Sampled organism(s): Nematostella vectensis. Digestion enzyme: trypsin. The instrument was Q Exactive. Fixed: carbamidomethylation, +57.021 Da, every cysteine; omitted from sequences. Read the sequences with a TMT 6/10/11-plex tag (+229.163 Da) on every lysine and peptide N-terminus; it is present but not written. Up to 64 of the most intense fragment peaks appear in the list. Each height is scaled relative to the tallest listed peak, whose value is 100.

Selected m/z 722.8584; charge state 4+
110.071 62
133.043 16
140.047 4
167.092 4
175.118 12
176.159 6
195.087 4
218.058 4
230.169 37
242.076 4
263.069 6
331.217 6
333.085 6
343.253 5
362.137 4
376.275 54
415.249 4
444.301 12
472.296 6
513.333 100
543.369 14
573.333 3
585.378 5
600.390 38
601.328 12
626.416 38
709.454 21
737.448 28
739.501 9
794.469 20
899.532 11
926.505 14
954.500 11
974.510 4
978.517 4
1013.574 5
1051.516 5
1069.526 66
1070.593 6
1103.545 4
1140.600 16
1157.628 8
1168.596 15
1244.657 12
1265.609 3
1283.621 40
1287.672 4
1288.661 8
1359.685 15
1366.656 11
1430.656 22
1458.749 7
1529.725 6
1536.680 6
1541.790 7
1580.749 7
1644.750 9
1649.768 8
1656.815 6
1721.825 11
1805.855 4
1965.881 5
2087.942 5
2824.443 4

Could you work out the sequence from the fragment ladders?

The precursor m/z of 722.8584 at charge 4+ translates to a neutral mass of 2887.404 Da.

y series, reading in from the C-terminus, initial value water plus a proton (19.018):
y1 376.275: +357.257 = K(+229.16)
y2 513.333: +137.058 = H
y3 626.416: +113.083 = L/I
y4 739.501: +113.085 = L/I
y5 899.532: +160.031 = C(+57.02)
y6 1013.574: +114.042 = N
y7 1070.593: +57.019 = G
y8 1157.628: +87.035 = S
y9 1244.657: +87.029 = S
y10 1359.685: +115.028 = D
y11 1458.749: +99.064 = V
From the last y ion to the intact peptide (MH+): 1429.66 = residues not identified by this step

The b series is read from the N-terminus and starts from a proton (1.007):
b1 331.217: +330.210 = T with the terminal +229.16
b2 444.301: +113.084 = L/I
b3 543.369: +99.068 = V
b4 600.390: +57.021 = G
b5 737.448: +137.058 = H
b6 794.469: +57.021 = G
b7 954.500: +160.031 = C(+57.02)
b8 1069.526: +115.026 = D
b9 1168.596: +99.070 = V
b10 1283.621: +115.025 = D
b11 1430.656: +147.035 = M(+15.99)
b12 1529.725: +99.069 = V
b13 1644.750: +115.025 = D

The matched sequence, TLVGHGCDVDM(+15.99)VDSSGNCLLHK, has a theoretical mass of 2887.403 Da. The masses do not tell L from I, so that choice is not read from the ladders.

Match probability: 0.99
Ion assignments: immonium H = 110.07, immonium C(cam) = 133.04, internal GH-CO = 167.09, internal GH = 195.09, internal GC = 218.06, intact tag = 230.17, internal DM(+15.99) = 263.07, b1 = 331.22, internal GCD = 333.09, internal VDM(+15.99) = 362.14, y1 = 376.28, b2 = 444.30, y2 = 513.33, b3 = 543.37, b4 = 600.39, y3 = 626.42, a5 = 709.45, b5 = 737.45, y4 = 739.50, b6 = 794.47, y5 = 899.53, a7 = 926.51, b7 = 954.50, y6 = 1013.57, b8-H2O = 1051.52, b8 = 1069.53, y7 = 1070.59, y8-NH3 = 1140.60, y8 = 1157.63, b9 = 1168.60, y9 = 1244.66, b10-H2O = 1265.61, b10 = 1283.62, y10 = 1359.69, b11-CH4SO = 1366.66, b11 = 1430.66, y11 = 1458.75, b12 = 1529.73, y12-CH4SO = 1541.79, b13-CH4SO = 1580.75, b13 = 1644.75, y13-CH4SO = 1656.82